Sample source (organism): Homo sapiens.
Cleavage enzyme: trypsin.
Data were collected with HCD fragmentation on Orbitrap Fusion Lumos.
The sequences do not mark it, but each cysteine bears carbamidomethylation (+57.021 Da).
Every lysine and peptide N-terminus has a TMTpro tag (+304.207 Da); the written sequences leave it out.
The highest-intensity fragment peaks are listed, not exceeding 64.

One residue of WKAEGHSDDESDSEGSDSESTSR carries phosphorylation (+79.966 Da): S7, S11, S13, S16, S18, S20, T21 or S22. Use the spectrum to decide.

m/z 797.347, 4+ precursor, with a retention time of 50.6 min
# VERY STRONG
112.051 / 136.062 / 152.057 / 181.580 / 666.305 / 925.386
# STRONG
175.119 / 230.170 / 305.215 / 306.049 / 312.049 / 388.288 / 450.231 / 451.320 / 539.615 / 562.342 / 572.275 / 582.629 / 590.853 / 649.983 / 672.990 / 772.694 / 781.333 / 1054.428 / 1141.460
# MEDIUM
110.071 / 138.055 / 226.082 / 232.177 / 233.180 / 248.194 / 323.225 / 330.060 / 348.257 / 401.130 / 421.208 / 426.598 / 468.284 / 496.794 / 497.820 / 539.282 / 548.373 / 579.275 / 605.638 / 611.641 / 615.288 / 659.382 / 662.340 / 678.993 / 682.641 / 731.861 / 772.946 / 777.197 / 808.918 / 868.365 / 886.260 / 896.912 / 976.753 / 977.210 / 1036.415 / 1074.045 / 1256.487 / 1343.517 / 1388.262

It is on S7, making the peptide WKAEGHS[Phospho]DDESDSEGSDSESTSR. Agreement with b9^3 at 572.275, b10^3 at 615.288 and y13 at 1343.517 is found for S7 but not for S11. Checked against b9^3 at 572.275, y11 at 1141.460 and y12 at 1256.487: S7 fits, no fit for S13. Looking at y9 at 925.386, y10 at 1054.428 and y11 at 1141.460, the match is with S7, not with S16.

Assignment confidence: probable
Annotated peaks: 110.07 is immonium H | 175.12 is y1 | 305.22 is whole tag | 450.23 is y4 | 497.82 is b3^2 | 562.34 is b4^2 | 572.28 is b9^3 | 579.28 is y5 | 590.85 is b5^2 | 615.29 is b10^3 | 659.38 is b6^2 | 666.31 is y6 | 682.64 is b12^3 | 781.33 is y7 | 808.92 is b9-H3PO4^2 | 868.37 is y8 | 925.39 is y9 | 1036.42 is y10-H2O | 1054.43 is y10 | 1141.46 is y11 | 1256.49 is y12 | 1343.52 is y13